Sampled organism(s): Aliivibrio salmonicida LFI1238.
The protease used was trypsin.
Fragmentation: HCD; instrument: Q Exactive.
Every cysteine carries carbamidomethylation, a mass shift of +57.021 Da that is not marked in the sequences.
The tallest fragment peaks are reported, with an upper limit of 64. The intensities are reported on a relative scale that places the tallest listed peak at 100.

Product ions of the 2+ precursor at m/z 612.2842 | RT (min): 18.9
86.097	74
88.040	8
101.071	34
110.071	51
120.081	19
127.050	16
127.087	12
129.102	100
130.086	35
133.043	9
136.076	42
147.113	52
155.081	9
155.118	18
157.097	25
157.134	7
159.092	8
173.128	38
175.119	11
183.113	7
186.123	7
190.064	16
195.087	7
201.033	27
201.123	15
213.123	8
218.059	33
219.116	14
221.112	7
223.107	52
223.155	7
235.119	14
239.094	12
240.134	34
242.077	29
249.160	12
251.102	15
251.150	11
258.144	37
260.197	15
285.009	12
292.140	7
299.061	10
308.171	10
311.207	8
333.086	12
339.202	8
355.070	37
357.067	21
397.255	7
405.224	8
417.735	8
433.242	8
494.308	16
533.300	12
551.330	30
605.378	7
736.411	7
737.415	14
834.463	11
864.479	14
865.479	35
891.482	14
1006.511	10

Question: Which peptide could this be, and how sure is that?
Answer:
- GCDGPWGPHLK, probability 99%

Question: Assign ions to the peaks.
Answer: y1-H2O at 129.102 | L/I immonium at 86.097 | y1 at 147.113 | H immonium at 110.071 | y1-NH3 at 130.086 | b2 at 218.059 | y5 at 551.330 | y4 at 494.308 | a2 at 190.064 | y2 at 260.197 | y6 at 737.415 | y8 at 891.482 | b3 at 333.086 | y7 at 834.463 | y9 at 1006.511 | C(cam) immonium at 133.043 | internal GPHL at 405.224 | D immonium at 88.040 | W immonium at 159.092 | y7(2+) at 417.735 | y3 at 397.255 | internal GPH at 292.140

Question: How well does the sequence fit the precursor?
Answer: Calculated m/z 612.2849 implies an error of -1.2 ppm.

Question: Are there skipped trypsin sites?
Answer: None were missed.